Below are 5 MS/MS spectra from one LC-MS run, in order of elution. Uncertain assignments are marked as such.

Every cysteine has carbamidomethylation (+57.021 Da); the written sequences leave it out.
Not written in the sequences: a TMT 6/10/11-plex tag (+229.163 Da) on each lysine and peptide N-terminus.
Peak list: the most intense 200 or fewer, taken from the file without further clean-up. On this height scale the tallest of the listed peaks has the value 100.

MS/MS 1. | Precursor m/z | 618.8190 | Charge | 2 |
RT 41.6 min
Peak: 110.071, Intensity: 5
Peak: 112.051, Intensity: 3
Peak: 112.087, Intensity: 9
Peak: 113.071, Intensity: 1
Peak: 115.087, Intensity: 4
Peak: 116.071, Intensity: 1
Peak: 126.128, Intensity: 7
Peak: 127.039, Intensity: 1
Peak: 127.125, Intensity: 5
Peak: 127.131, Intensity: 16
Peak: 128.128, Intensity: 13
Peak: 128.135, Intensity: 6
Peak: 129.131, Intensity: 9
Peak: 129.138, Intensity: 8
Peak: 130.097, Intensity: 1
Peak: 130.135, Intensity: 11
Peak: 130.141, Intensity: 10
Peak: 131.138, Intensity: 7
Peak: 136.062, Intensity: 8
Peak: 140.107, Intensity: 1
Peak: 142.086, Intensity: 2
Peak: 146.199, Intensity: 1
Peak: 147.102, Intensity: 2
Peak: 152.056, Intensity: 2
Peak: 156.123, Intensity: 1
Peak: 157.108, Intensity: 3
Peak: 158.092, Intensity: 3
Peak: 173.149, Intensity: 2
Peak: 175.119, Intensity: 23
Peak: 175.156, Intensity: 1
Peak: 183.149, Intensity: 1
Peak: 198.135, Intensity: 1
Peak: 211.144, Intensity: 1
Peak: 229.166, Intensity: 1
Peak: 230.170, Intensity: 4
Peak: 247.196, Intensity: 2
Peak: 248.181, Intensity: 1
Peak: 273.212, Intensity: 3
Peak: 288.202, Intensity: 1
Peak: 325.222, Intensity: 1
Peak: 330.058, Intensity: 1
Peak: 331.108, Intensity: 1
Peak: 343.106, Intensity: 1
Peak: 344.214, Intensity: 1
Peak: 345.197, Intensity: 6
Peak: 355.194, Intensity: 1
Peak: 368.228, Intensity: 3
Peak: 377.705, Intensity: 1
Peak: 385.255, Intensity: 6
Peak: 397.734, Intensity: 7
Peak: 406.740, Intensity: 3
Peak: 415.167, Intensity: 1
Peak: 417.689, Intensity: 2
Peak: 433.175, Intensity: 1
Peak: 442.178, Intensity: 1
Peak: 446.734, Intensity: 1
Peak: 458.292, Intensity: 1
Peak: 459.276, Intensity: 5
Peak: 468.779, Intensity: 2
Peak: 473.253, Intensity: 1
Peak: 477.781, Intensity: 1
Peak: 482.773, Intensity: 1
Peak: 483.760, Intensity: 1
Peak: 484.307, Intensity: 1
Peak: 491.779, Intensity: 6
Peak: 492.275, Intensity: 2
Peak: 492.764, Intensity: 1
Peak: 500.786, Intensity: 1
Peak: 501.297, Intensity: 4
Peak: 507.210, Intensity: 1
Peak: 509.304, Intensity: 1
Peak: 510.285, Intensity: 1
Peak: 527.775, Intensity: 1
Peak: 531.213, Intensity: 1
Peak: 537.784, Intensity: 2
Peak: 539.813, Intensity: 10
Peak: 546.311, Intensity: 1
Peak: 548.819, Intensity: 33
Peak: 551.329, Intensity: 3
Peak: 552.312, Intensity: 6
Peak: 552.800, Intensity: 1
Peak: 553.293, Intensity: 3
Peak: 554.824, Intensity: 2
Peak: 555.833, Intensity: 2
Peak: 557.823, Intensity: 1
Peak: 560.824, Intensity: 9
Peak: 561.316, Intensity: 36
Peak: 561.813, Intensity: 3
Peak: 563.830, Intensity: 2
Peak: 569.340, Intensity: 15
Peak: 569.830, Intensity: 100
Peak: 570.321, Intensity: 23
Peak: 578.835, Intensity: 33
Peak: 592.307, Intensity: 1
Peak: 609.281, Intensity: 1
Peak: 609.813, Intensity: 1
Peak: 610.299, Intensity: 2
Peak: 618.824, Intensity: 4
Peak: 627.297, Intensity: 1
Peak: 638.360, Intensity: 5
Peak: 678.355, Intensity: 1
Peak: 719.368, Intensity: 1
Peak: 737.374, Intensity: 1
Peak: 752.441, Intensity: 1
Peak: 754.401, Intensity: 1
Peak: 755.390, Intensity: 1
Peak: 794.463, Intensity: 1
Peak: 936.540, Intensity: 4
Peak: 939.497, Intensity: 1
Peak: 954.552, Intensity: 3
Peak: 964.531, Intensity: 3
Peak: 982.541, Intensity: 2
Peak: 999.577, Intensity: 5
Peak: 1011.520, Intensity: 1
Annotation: y1 +R = 175.12; y2 +L = 288.20; y3 +P = 385.26; y5 +PS = 569.34; b1 +D = 345.20; b2 +R = 501.30; y1-H2O = 157.11; y1-NH3 = 158.09; y3-NH3 = 368.23; y5-H2O = 551.33; y5-NH3 = 552.31; y6-H3PO4 = 638.36; y7-H3PO4 = 794.46; y7-H3PO4^2 = 397.73; b3-H3PO4 = 570.32; b5-H3PO4 = 754.40; b5-H3PO4^2 = 377.71; b5-H2O^2 = 417.69; b7-H3PO4 = 964.53; b7-H3PO4^2 = 482.77; prec-H3PO4^2 = 569.83; prec-H2O^2 = 609.81; prec-NH3^2 = 610.30; int. PL-CO = 183.15; int. PL = 211.14; immonium R-NH3 = 112.09; whole tag = 230.17; reporter ion = 126.13; reporter ion = 127.13; reporter ion = 127.13; reporter ion = 128.13; reporter ion = 128.14; reporter ion = 129.13; reporter ion = 129.14; reporter ion = 130.14; reporter ion = 130.14; reporter ion = 131.14
Matches:
1) DRS[Phospho]PSPLR | confident
Elemental formula: C46[13C]4H87N15[15N]O18P | Calculated monoisotopic mass: 1235.6226 Da | Intensity explained: 57% | Observed mass: 1235.623 Da | Residues whose order the peaks leave open: P4-S5

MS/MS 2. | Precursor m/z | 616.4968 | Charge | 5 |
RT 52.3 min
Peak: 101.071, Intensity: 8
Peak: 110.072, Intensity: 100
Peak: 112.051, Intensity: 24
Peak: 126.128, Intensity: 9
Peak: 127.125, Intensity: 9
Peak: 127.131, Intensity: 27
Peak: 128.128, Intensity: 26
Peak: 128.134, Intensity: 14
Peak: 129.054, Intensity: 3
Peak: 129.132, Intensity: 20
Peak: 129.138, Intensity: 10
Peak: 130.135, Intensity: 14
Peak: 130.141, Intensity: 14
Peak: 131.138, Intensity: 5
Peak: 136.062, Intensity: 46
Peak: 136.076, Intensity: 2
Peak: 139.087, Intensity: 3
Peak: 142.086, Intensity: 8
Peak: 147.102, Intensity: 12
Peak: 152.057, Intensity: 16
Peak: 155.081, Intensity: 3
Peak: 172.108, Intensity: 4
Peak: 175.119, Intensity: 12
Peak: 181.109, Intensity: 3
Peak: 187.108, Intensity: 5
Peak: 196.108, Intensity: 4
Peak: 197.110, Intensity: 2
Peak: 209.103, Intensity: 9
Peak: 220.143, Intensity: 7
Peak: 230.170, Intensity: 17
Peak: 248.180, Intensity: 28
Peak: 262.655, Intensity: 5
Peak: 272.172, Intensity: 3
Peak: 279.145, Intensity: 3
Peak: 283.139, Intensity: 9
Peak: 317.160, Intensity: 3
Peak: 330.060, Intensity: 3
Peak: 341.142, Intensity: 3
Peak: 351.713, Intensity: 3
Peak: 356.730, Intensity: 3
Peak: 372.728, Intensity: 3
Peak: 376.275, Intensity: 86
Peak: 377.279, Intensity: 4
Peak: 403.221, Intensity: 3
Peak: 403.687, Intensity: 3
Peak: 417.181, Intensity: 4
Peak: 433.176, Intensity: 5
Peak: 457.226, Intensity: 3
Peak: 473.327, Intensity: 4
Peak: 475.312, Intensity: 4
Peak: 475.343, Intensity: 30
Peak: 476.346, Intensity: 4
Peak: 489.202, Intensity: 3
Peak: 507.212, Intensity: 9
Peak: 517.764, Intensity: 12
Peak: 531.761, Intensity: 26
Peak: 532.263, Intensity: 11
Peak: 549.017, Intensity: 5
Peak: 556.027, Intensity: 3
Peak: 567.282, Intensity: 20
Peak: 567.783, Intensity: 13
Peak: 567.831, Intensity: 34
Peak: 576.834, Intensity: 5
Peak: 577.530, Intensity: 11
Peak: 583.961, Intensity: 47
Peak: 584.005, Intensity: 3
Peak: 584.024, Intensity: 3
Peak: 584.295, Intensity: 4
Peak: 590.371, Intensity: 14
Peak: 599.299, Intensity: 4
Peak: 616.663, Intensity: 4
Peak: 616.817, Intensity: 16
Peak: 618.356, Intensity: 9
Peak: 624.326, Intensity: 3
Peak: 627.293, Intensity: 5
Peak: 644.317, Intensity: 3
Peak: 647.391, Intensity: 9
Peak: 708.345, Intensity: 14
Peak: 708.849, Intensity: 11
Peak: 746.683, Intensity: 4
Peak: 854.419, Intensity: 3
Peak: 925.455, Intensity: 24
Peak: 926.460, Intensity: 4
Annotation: y1 +K = 376.28; y2 +V = 475.34; y3 +D = 590.37; y4 +G = 647.39; y5^2 +P = 372.73; b3 +HQE = 624.33; b5 +ET = 854.42; b6 +A = 925.46; b7^2 +H = 531.76; b8^2 +A = 567.28; b10^2 +PG = 644.32; b11^2 +Q = 708.35; int. PG = 155.08; int. AH-CO = 181.11; int. AH = 209.10; int. PGQ = 283.14; immonium Q = 101.07; immonium H = 110.07; whole tag = 230.17; reporter ion = 126.13; reporter ion = 127.13; reporter ion = 127.13; reporter ion = 128.13; reporter ion = 128.13; reporter ion = 129.13; reporter ion = 129.14; reporter ion = 130.14; reporter ion = 130.14; reporter ion = 131.14; y1 M+1 = 377.28; y2 M+1 = 476.35; b7^2 M+1 = 532.26; b8^2 M+1 = 567.78; b11^2 M+1 = 708.85; b6 M+1 = 926.46
Matches:
1) HQEETAHAPGQPLHCSTGS[Phospho]PGDVK | likely
2) HQEETAHAPGQPLHCS[Phospho]TGSPGDVK | unlikely
3) HQEETAHAPGQPLHCST[Phospho]GSPGDVK | unlikely
The peaks do not settle the modification site.
Observed mass: 3077.448 Da

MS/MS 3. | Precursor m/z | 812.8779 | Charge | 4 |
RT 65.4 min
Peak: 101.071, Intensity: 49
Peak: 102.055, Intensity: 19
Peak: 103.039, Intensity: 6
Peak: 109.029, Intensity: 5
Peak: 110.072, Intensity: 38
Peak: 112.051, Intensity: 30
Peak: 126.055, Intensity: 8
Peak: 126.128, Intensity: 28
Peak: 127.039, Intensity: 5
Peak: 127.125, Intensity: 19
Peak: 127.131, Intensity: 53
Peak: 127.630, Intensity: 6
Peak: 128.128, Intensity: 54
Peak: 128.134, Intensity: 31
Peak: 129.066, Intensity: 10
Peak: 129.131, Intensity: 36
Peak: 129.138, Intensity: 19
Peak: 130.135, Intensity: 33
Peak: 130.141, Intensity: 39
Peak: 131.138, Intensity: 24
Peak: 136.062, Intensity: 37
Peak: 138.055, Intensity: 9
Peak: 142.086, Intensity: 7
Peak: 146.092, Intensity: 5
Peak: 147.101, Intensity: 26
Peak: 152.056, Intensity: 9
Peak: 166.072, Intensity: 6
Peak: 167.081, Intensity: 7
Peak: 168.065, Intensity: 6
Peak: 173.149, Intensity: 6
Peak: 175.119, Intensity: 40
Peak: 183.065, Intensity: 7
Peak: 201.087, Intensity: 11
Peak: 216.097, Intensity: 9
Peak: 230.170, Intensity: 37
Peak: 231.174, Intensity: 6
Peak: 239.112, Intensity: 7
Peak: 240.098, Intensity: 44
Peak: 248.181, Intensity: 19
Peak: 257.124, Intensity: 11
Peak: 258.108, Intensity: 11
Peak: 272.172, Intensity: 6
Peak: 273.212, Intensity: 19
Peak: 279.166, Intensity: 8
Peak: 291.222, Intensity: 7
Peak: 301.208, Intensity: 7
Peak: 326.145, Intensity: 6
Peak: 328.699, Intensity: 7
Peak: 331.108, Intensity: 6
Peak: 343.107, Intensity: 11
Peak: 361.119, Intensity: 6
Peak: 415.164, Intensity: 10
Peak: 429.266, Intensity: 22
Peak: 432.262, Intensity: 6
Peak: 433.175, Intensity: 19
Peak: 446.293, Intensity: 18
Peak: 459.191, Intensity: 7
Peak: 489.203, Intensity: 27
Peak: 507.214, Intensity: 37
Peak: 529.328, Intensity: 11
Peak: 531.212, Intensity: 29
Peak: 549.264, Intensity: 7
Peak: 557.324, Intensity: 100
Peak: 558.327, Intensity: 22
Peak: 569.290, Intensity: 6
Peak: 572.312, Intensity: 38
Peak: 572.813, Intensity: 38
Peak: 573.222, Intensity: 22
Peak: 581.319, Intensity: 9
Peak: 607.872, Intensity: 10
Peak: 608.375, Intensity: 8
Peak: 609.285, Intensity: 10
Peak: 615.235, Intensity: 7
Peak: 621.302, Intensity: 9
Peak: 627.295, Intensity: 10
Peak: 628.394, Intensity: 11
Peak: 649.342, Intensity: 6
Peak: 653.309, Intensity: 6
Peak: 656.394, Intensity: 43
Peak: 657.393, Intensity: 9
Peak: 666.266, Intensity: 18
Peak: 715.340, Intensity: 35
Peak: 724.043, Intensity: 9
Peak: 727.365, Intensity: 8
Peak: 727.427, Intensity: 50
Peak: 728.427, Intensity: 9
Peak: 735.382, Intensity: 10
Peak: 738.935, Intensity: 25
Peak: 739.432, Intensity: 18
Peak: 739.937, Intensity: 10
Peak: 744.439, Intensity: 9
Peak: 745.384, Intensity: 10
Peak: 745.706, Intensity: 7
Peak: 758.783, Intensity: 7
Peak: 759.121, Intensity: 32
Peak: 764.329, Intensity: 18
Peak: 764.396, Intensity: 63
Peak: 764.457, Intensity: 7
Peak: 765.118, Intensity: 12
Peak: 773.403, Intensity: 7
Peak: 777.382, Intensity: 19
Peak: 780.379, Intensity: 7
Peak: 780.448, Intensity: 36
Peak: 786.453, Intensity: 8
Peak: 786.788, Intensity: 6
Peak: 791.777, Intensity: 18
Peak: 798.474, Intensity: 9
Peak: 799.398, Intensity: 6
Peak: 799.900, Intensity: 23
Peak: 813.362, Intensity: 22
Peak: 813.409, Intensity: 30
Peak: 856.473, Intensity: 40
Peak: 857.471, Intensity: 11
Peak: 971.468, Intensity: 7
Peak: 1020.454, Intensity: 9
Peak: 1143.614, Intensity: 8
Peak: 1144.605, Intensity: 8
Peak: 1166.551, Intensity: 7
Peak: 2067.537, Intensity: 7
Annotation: y1 +R = 175.12; y10^2 = 621.30; b1 +A = 301.21; b2 +Q = 429.27; b3 +Q = 557.32; b4 +V = 656.39; b5 +A = 727.43; b6 +E = 856.47; y10-H3PO4 = 1143.61; y10-H3PO4^2 = 572.31; a1 = 273.21; a3 = 529.33; a4 = 628.39; immonium Q = 101.07; immonium E = 102.06; immonium H = 110.07; whole tag = 230.17; reporter ion = 126.13; reporter ion = 127.13; reporter ion = 127.13; reporter ion = 128.13; reporter ion = 128.13; reporter ion = 129.13; reporter ion = 129.14; reporter ion = 130.14; reporter ion = 130.14; reporter ion = 131.14; whole tag M+1 = 231.17; b3 M+1 = 558.33; y10-H3PO4^2 M+1 = 572.81; b4 M+1 = 657.39; b5 M+1 = 728.43; b6 M+1 = 857.47
Matches:
1) AQQVAEQQSQQEQGGT[Phospho]PPAPHS[Phospho]PFRR | possible
2) AQQVAEQQS[Phospho]QQEQGGTPPAPHS[Phospho]PFRR | unlikely
The peaks do not settle the modification site.
Observed mass: 3247.482 Da

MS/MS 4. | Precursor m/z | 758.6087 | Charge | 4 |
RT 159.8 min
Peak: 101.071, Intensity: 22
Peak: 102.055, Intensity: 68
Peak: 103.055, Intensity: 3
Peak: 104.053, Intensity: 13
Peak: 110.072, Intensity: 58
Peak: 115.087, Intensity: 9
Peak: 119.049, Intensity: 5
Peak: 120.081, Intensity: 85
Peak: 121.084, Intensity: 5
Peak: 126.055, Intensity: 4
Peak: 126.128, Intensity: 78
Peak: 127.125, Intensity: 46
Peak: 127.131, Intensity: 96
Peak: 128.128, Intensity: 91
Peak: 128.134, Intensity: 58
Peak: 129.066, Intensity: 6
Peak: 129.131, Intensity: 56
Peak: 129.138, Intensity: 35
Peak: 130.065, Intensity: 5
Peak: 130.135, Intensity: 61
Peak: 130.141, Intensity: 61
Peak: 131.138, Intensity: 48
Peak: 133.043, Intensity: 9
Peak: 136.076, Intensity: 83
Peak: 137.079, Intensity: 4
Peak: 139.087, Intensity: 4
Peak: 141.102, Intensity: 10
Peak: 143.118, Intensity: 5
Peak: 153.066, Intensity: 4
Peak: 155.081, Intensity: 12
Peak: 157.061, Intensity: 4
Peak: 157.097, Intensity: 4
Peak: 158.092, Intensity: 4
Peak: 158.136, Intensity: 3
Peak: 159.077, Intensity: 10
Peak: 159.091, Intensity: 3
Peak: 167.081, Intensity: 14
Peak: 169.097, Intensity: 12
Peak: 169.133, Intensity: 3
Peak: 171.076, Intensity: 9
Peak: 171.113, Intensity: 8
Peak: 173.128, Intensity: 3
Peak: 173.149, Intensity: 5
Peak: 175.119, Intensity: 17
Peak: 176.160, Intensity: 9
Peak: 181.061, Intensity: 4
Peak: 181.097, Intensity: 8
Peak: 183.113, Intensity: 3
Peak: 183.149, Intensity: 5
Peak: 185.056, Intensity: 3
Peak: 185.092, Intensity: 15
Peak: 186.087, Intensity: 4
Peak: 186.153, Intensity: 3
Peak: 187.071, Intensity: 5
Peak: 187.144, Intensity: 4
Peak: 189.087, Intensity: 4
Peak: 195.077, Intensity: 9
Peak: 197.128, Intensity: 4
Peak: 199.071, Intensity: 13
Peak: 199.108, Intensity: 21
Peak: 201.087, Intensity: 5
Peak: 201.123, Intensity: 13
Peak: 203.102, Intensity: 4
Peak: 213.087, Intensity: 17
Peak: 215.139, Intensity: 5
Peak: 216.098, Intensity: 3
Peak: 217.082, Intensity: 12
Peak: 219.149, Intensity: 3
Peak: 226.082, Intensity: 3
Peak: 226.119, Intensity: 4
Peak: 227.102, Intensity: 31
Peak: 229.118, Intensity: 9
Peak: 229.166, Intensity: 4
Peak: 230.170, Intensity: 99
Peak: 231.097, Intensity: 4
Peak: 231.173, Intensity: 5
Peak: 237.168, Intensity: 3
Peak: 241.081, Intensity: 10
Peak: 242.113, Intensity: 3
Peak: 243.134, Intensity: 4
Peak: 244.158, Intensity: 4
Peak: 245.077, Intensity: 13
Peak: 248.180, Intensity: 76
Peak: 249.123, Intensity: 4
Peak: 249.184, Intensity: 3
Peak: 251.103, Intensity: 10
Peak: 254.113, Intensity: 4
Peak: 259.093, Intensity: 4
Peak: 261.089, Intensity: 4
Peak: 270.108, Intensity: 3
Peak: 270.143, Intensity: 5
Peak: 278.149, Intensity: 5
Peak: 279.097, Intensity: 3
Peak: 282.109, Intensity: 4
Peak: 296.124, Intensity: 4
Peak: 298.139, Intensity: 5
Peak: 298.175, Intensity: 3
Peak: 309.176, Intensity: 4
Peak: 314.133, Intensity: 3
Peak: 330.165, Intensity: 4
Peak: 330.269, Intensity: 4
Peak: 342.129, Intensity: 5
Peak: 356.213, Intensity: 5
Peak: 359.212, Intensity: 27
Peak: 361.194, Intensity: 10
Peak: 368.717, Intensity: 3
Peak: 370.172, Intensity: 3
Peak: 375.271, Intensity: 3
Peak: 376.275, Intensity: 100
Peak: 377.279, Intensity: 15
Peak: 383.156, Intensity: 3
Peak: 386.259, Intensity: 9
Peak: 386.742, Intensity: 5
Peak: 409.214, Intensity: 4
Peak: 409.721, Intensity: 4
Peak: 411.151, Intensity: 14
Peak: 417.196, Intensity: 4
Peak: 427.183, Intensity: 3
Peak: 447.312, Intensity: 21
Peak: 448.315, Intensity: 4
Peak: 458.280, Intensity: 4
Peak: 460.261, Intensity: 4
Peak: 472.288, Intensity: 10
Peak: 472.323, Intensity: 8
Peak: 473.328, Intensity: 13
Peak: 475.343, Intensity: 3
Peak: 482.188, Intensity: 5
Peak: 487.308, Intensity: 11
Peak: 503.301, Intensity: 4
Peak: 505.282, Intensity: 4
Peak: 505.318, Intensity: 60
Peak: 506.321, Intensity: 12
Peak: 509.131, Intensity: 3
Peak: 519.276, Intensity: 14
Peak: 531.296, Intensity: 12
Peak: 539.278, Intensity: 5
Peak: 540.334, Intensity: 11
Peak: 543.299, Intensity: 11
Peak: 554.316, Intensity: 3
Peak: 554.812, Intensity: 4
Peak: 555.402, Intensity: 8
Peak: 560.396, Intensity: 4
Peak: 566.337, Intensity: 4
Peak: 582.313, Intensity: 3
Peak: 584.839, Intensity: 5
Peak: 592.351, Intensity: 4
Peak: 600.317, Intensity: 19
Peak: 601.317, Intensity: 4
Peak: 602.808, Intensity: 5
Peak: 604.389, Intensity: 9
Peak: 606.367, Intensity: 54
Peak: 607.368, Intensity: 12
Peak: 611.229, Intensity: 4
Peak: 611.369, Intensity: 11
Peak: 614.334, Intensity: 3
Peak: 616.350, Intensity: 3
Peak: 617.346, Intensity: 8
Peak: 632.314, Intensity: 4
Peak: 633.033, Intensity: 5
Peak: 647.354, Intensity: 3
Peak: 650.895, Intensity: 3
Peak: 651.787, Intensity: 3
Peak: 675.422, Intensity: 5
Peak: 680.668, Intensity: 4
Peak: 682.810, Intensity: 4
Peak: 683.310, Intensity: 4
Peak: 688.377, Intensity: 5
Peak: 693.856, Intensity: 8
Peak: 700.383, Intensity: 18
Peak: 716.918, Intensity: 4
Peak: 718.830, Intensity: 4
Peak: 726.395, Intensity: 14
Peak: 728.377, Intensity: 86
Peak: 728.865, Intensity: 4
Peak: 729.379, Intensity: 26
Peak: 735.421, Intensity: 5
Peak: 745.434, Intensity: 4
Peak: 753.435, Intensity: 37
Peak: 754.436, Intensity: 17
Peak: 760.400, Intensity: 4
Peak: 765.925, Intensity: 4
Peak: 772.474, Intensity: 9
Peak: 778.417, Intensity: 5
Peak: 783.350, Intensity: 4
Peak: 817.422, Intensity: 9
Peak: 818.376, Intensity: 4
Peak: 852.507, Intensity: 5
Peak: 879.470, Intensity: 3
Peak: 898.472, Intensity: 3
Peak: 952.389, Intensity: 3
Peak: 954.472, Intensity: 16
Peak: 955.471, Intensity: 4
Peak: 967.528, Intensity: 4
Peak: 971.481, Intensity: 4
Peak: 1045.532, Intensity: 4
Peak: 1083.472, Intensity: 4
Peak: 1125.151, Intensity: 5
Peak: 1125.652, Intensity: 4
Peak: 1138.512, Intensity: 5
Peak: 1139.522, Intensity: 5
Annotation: y1 +K = 376.28; y2 +E = 505.32; y3 +T = 606.37; y4 +F = 753.44; y5 +V = 852.51; y6 +D = 967.53; b1 +E = 359.21; b3 +PS = 543.30; b4 +G = 600.32; b5 +Q = 728.38; b7 +PE = 954.47; y2-H2O = 487.31; y2-H2O^2 = 244.16; y4-H2O = 735.42; b4-H2O = 582.31; b9-H3PO4 = 1138.51; a5 = 700.38; int. PSG = 242.11; int. PEA = 298.14; int. TLD = 330.17; int. PED = 342.13; int. PSGQ = 370.17; int. STLD = 417.20; int. PEAE = 427.18; int. PEDS[Phospho] = 509.13; immonium Q = 101.07; immonium E = 102.06; immonium F = 120.08; whole tag = 230.17; reporter ion = 126.13; reporter ion = 127.13; reporter ion = 127.13; reporter ion = 128.13; reporter ion = 128.13; reporter ion = 129.13; reporter ion = 129.14; reporter ion = 130.14; reporter ion = 130.14; reporter ion = 131.14; immonium F M+1 = 121.08; whole tag M+1 = 231.17; y1 M+1 = 377.28; y2 M+1 = 506.32; b4 M+1 = 601.32; y3 M+1 = 607.37; b5 M+1 = 729.38; y4 M+1 = 754.44; b7 M+1 = 955.47; b9-H3PO4 M+1 = 1139.52
Matches:
1) EPSGQPEDS[Phospho]PEAETSTLDVFTEK | likely
2) EPSGQPEDSPEAETS[Phospho]TLDVFTEK | unlikely
3) EPSGQPEDSPEAET[Phospho]STLDVFTEK | unlikely
4) EPSGQPEDSPEAETST[Phospho]LDVFTEK | unlikely
The peaks do not settle the modification site.
Observed mass: 3030.406 Da

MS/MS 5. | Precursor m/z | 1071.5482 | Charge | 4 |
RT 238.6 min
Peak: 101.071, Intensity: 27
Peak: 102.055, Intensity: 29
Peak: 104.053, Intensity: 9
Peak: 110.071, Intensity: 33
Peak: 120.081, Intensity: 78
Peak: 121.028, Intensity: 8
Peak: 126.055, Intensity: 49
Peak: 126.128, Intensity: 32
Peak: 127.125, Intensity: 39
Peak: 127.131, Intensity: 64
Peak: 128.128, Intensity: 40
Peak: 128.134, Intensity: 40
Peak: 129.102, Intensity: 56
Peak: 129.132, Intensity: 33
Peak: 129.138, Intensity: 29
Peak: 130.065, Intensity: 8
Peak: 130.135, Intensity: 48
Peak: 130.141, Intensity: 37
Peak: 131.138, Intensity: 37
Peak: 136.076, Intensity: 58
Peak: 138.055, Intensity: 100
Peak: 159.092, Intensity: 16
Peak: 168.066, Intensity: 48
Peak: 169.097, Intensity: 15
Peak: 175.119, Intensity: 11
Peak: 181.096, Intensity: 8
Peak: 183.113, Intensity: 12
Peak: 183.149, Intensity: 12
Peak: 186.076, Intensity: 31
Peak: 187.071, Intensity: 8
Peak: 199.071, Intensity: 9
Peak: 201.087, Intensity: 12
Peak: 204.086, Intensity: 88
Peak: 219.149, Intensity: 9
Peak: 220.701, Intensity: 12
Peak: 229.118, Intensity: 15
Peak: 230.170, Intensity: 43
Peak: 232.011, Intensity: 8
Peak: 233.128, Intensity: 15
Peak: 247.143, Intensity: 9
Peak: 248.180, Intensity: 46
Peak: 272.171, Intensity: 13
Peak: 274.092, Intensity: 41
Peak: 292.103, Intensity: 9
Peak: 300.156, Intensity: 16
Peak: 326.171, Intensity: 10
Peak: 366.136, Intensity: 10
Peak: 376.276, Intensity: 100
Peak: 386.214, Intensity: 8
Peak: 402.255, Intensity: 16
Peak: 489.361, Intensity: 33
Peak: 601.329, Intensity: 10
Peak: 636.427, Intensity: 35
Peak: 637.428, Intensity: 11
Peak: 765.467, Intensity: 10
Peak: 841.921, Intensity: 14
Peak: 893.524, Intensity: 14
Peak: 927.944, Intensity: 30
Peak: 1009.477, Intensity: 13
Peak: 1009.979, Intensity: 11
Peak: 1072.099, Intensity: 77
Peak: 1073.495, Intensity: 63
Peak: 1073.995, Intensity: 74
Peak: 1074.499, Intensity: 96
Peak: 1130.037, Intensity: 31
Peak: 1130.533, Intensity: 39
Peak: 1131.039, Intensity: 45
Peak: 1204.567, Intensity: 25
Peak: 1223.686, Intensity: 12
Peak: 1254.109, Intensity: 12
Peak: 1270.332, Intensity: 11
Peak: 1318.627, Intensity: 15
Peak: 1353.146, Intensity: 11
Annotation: y1 +K = 376.28; y2 +L = 489.36; y3 +F = 636.43; y4 +E = 765.47; y5 +Q = 893.52; b2 +AT = 402.26; b17^2 = 1073.50; b18^2 +L = 1130.04; b22^2 = 1353.15; int. VEA = 300.16; immonium Q = 101.07; immonium E = 102.06; immonium H = 110.07; immonium F = 120.08; immonium Y = 136.08; whole tag = 230.17; reporter ion = 126.13; reporter ion = 127.13; reporter ion = 127.13; reporter ion = 128.13; reporter ion = 128.13; reporter ion = 129.13; reporter ion = 129.14; reporter ion = 130.14; reporter ion = 130.14; reporter ion = 131.14; y3 M+1 = 637.43; b17^2 M+1 = 1074.00; b17^2 M+2 = 1074.50; b18^2 M+1 = 1130.53; b18^2 M+2 = 1131.04
Matches:
1) ATPPQIVNGNHYCGDYELFVEAVEQDTLQEFLK | probable
Elemental formula: C187[13C]8H294N44[15N]2O60S | Calculated monoisotopic mass: 4282.1298 Da | Intensity explained: 57% | Observed mass: 4282.164 Da | Residues whose order the peaks leave open: A1-T2, P3-E17, F19-A22, V23-L28

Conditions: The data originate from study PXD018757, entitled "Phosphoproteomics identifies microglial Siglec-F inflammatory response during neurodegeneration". The sample comes from Mus musculus. Sample conditions: method: TMT labelled, phosphopeptide enrichment, LC-MS/MS. Proteins were proteolysed with trypsin. Which fragmentation method? HCD.